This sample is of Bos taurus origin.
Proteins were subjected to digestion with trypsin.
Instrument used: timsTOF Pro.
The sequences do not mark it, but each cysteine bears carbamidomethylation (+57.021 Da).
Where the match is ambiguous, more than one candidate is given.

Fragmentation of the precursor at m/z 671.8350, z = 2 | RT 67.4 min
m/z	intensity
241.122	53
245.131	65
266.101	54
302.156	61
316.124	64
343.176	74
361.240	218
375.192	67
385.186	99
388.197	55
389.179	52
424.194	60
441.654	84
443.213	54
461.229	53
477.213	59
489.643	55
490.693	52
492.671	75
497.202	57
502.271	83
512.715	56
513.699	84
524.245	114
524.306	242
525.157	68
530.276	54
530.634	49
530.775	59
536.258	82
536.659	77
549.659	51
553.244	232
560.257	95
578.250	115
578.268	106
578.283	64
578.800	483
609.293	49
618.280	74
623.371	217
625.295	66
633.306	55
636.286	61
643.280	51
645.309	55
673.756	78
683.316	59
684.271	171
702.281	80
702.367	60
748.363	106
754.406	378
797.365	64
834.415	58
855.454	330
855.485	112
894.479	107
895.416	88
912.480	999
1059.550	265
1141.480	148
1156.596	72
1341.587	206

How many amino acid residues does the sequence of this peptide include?
A total of 12 residues.

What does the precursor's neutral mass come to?
Subtract 1.00728 from the m/z and multiply the result by 2: 1341.655 Da.

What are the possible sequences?
1. EGPFGTMVYTIK (prob. 99%)

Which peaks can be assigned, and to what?
361.240 = y3 | 524.306 = y4 | 623.371 = y5 | 754.406 = y6 | 855.454 = y7 | 912.480 = y8 | 1059.550 = y9 | 530.276 = y9^2+ | 1156.596 = y10 | 578.800 = y10^2+ | 702.281 = b7-18 | 389.179 = GTMV internal | 530.775 = y9^2+ iso1

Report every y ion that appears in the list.
y3, y4, y5, y6, y7, y8, y9 and y10.

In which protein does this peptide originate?
Metalloproteinase inhibitor 3 (TIMP3, P79121), residues 54 to 65.